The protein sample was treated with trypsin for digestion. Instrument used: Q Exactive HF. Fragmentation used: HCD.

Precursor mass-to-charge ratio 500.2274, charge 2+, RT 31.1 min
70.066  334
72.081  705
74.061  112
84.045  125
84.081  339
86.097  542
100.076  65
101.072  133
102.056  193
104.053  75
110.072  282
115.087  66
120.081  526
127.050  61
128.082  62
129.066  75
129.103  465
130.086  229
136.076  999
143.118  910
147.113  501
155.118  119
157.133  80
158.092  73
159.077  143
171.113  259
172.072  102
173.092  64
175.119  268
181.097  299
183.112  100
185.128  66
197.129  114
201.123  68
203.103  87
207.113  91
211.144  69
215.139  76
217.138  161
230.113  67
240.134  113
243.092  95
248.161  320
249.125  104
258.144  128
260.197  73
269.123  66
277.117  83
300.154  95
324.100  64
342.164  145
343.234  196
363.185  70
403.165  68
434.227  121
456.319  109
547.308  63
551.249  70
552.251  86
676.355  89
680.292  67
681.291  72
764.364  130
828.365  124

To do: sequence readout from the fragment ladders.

The neutral mass calculated from the precursor m/z 500.2274 and charge 2+ is 998.440 Da.

y-ion series, C-terminus onward, starting at 19.018 (water plus a proton):
y1 147.113: +128.095 = K
y2 248.161: +101.048 = T
y3 363.185: +115.024 = D
y4 434.227: +71.042 = A
y5 547.308: +113.081 = L/I
y6 676.355: +129.047 = E
From the end of the y ladder to the whole peptide (MH+): 323.09 = tentatively C(+57.02) + Y, order unknown

Reading, N- to C-terminus: [gap 323.09]ELADTK (unresolved stretches are given as masses). Mass does not tell L from I, so L stands for either.

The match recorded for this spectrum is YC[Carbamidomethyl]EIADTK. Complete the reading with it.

YC[Carbamidomethyl] weighs 323.094, for the gap of 323.09.
Whole peptide: calculated 998.438 Da, measured 998.440.

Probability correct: 0.99
Marked peaks: [(74.061, "immonium T"), (84.045, "immonium E-H2O"), (84.081, "immonium K-NH3"), (86.097, "immonium L/I"), (102.056, "immonium E"), (129.103, "y1-H2O"), (130.086, "y1-NH3"), (136.076, "immonium Y"), (147.113, "y1"), (248.161, "y2"), (300.154, "internal-IAD"), (324.100, "b2"), (363.185, "y3"), (403.165, "internal-C[Carbamidomethyl]EI"), (434.227, "y4"), (547.308, "y5"), (676.355, "y6")]